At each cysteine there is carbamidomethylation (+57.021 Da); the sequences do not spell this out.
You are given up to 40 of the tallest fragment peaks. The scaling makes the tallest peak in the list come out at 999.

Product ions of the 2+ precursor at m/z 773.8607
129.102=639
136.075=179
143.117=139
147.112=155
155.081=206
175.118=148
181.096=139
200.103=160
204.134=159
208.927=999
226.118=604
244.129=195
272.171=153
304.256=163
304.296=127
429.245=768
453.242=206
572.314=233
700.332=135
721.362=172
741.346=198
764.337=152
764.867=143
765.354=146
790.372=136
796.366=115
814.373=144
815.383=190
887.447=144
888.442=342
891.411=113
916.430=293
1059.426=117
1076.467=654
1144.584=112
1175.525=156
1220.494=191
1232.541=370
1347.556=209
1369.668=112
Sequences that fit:
* ATAAGVCTEQEPQGK 99%
Modified residues: only the fixed ones; Elemental formula: C62H103N19O25S; Monoisotopic mass: 1545.7093 Da; Explained intensity: 53%; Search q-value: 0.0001; Protein match: Suppressor of forked domain-containing protein (TGGT1_230010, S7V2H5); Observed mass: 1545.707 Da; Stretches of unproven order: A1-A3, E9-E11, P12-Q13
Marked peaks:
y1-H2O 129.102
y1 147.112
b2-H2O 155.081
int AAG 200.103
y2 204.134
b3-H2O 226.118
b3 244.129
y4 429.245
b6-H2O 453.242
precursor-H2O 2+ 764.867
precursor-NH3 2+ 765.354
y7 815.383
y8 916.430
y9-NH3 1059.426
y9 1076.467
y10 1175.525
y11 1232.541

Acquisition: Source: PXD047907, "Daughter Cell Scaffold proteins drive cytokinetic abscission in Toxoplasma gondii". Sample species: Toxoplasma gondii GT1. Recorded for this sample: material: tachyzoites. Digestion enzyme: trypsin. Data acquired on Q Exactive.